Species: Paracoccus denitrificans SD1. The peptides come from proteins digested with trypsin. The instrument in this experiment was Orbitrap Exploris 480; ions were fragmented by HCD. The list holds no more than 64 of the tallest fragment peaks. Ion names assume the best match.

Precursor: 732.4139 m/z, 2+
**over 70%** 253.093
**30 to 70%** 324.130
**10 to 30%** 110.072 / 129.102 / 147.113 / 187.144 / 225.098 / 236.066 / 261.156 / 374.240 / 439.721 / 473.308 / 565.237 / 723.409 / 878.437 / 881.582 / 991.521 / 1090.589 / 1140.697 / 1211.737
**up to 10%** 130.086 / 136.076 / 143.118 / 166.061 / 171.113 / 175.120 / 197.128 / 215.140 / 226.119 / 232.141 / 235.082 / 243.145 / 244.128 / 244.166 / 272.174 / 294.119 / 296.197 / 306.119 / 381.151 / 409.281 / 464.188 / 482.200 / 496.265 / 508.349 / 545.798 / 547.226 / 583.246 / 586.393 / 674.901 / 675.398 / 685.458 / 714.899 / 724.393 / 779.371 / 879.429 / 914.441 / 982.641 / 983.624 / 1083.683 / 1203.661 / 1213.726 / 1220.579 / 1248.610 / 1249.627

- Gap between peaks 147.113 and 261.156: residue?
  With a residue mass of 114.043, asparagine (N) matches the gap of 114.043.

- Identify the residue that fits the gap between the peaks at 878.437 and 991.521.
  The observed gap, 113.084, agrees with the residue mass of leucine or isoleucine (L/I), 113.084.

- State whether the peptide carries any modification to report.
  No, there is none to report.

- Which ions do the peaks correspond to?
  y1 = 147.11 | y2 = 261.16 | y3 = 374.24 | y4 = 473.31 | y5 = 586.39 | y6 = 685.46 | y8 = 881.58 | y10 = 1083.68 | y11 = 1140.70 | y12 = 1211.74 | y13++ = 674.90 | b2 = 253.09 | b3 = 324.13 | b4 = 381.15 | b5 = 482.20 | b6 = 583.25 | b8 = 779.37 | b9 = 878.44 | b9++ = 439.72 | b10 = 991.52 | b10++ = 496.27 | b11 = 1090.59 | b11++ = 545.80 | y1-H2O = 129.10 | y1-NH3 = 130.09 | y2-H2O = 243.15 | y2-NH3 = 244.13 | b2-H2O = 235.08 | b3-H2O = 306.12 | b5-H2O = 464.19 | b6-H2O = 565.24 | a2 = 225.10 | parent-H2O++ = 723.41 | int(PV) = 197.13 | int(PVV) = 296.20 | int(PVVL) = 409.28 | int(PVVLV) = 508.35 | Imm-H = 110.07 | y13++ isotope = 675.40

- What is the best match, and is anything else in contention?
  DHAGTTPVVLVINK
Reliability: secure, 99%

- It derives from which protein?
  GTPase Era (era, A1AZ38), residues 112 to 125.

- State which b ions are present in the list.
  b2, b3, b4, b5, b6, b8, b9, b10 and b11.